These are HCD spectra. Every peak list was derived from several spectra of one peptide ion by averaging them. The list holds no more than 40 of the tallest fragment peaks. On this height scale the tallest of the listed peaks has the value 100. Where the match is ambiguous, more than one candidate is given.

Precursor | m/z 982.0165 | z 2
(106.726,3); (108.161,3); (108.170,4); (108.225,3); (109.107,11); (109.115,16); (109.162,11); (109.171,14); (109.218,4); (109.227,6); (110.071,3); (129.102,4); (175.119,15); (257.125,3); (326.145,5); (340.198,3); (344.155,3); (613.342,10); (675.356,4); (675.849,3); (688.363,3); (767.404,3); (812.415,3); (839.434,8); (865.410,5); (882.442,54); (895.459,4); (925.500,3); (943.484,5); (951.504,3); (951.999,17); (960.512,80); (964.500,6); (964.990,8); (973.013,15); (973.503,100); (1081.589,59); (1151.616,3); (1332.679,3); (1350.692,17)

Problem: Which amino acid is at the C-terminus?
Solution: It is arginine (R).

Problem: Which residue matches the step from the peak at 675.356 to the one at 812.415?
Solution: Here the gap is 137.059, a match for histidine (H) with its residue mass of 137.059.

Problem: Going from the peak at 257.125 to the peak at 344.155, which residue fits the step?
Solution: The separation is 87.030, consistent with serine (S) at residue mass 87.032.

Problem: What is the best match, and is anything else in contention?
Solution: (carb)-GGVSLRPGDGVIHSWLNR, probability 99%

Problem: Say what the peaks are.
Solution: y1 at 175.119, y5 at 675.356, y6 at 812.415, y7 at 925.500, y9 at 1081.589, y12 at 1350.692, y12^2 at 675.849, b3 at 257.125, b4 at 344.155, b6 at 613.342, b9 at 882.442, b12 at 1151.616, b14^2 at 688.363, y12-18 at 1332.679, b4-18 at 326.145, b9-17 at 865.410, precursor-18^2 at 973.013, precursor-17^2 at 973.503, Imm-H at 110.071

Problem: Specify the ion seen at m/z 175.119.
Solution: The peak at m/z 175.119 comes from y1, that is, the last residue (R), charge 1+.

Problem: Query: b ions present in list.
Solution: b3, b4, b6, b9, b12 and b14.